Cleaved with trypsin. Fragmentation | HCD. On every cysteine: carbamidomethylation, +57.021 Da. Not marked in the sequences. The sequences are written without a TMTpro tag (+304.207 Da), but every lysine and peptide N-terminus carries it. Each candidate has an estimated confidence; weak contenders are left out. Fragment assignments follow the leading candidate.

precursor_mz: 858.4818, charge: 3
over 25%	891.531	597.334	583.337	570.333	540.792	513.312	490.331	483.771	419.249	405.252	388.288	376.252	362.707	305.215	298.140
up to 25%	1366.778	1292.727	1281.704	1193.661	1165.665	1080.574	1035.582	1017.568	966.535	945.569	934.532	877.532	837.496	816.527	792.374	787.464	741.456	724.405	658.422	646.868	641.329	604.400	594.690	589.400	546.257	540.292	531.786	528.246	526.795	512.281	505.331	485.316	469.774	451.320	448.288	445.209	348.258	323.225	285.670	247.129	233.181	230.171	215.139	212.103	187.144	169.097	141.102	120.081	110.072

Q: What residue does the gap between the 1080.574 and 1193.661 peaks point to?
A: The step is 113.087; leucine or isoleucine (L/I) has residue mass 113.084 and matches it.

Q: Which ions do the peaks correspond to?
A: 110.072: H immonium, 120.081: F immonium, 141.102: int(PA-CO), 169.097: int(PA), 187.144: int(TI-CO), 212.103: int(GPG), 215.139: int(TI), 247.129: y2, 285.670: b3++, 298.140: int(PAE), 305.215: cleaved tag, 348.258: a1, 362.707: b5++, 376.252: b1, 419.249: b6++, 445.209: int(PAEF), 483.771: b7++, 485.316: a2, 490.331: int(GK), 512.281: b8++, 513.312: b2, 531.786: b9-H2O++, 540.792: b9++, 546.257: int(PAEFT), 570.333: b3, 589.400: int(VGK), 597.334: b10++, 646.868: b11++, 658.422: int(GKPA), 724.405: b5, 792.374: y7, 837.496: b6, 891.531: b13++, 966.535: b7, 1080.574: b9, 1165.665: a10, 1193.661: b10, 1281.704: y9, 1292.727: b11

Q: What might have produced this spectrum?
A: AHGPGLEGGLVGKPAEFTID
Probability correct: 0.99
Other possibilities: n/a

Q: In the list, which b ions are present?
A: b1, b2, b3, b5, b6, b7, b8, b9, b10, b11 and b13.

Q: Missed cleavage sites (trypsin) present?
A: None present.